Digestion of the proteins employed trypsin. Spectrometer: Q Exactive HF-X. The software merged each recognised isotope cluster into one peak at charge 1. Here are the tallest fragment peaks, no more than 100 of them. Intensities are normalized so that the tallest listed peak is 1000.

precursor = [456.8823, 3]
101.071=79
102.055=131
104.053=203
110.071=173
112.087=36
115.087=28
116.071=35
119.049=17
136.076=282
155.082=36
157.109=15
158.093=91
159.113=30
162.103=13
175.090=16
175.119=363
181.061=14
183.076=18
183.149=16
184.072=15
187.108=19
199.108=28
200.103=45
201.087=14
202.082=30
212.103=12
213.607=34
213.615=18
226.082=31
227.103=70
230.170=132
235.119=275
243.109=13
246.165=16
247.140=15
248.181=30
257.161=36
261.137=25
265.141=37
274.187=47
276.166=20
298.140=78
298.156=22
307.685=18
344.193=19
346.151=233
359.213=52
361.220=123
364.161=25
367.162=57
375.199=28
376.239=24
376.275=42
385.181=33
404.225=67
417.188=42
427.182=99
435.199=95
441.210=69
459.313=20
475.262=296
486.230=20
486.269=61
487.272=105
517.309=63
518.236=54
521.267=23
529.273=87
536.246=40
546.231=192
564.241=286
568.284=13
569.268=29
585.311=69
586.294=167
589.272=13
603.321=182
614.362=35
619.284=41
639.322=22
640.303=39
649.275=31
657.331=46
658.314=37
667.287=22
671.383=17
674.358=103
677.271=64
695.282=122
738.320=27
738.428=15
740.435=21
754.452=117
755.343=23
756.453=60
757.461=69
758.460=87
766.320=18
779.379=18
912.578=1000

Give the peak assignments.
175.119 y1, 274.187 y2, 361.220 y3, 475.262 y4, 603.321 y5, 674.358 y6, 235.119 b2, 364.161 b3, 435.199 b4, 564.241 b5, 695.282 b6, 766.320 b7, 157.109 y1-H2O, 158.093 y1-NH3, 257.161 y2-NH3, 344.193 y3-NH3, 585.311 y5-H2O, 586.294 y5-NH3, 657.331 y6-NH3, 346.151 b3-H2O, 417.188 b4-H2O, 546.231 b5-H2O, 677.271 b6-H2O, 536.246 a5, 667.287 a6, 738.320 a7, 159.113 internal SV-CO, 183.076 internal EA-H2O, 184.072 internal NS-H2O, 187.108 internal SV, 199.108 internal PE-CO, 200.103 internal AQ, 201.087 internal EA, 202.082 internal NS, 227.103 internal PE, 243.109 internal QN, 298.140 internal PEA, 427.182 internal PEAE, 101.071 imm Q, 102.055 imm E, 104.053 imm M, 110.071 imm H, 112.087 imm R-NH3

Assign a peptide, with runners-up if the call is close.
HPEAEMAQNSVR 0.99

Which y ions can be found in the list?
y1, y2, y3, y4, y5 and y6.

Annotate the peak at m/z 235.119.
The peak at m/z 235.119 comes from b2, that is, the first 2 residues (HP), charge 1+.

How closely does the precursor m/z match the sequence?
The m/z calculates to 456.8823, so the error is -0.1 ppm.

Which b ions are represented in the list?
b2, b3, b4, b5, b6 and b7.